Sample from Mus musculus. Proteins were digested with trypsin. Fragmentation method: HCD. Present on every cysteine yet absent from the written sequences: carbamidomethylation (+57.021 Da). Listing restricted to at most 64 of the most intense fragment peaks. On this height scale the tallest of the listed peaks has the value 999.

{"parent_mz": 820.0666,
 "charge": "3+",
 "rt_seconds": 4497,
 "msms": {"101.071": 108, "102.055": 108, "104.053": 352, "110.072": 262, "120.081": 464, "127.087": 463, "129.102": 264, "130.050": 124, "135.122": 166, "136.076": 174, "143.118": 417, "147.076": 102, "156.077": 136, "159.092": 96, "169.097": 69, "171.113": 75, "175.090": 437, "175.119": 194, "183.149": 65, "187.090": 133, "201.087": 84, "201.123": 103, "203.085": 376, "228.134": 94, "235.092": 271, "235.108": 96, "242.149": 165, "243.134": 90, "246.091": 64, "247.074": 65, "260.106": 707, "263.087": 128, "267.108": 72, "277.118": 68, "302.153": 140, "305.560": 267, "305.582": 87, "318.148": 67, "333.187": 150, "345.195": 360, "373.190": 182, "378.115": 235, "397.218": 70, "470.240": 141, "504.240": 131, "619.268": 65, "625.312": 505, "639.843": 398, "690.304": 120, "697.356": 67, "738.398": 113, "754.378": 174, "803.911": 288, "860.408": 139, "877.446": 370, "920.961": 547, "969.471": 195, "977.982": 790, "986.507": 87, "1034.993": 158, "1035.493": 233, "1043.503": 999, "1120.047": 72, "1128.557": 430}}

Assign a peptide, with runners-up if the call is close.
AMGIMNSFVNDIFERIASEASR
Chance of being right: 99%
Alternative assignments: none

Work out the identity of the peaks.
175.119 (y1), 333.187 (y3), 639.843 (y11(2+)), 697.356 (y12(2+)), 754.378 (y13(2+)), 803.911 (y14(2+)), 877.446 (y15(2+)), 920.961 (y16(2+)), 977.982 (y17(2+)), 1043.503 (y18(2+)), 1128.557 (y20(2+)), 203.085 (b2), 260.106 (b3), 373.190 (b4), 969.471 (y17-17(2+)), 1034.993 (y18-17(2+)), 1120.047 (y20-17(2+)), 175.090 (a2), 345.195 (a4), 143.118 (int GI-28), 171.113 (int GI), 201.087 (int EA), 235.108 (int SF), 246.091 (int MN), 277.118 (int FE), 302.153 (int MGI), 102.055 (imm. E), 104.053 (imm. M), 120.081 (imm. F), 1035.493 (y18-17(2+) M+1)

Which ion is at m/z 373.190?
The signal at m/z 373.190 corresponds to b4, namely the first 4 residues (AMGI), charge 1+.

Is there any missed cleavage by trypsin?
After R15; 1 in total.

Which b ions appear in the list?
b2, b3 and b4.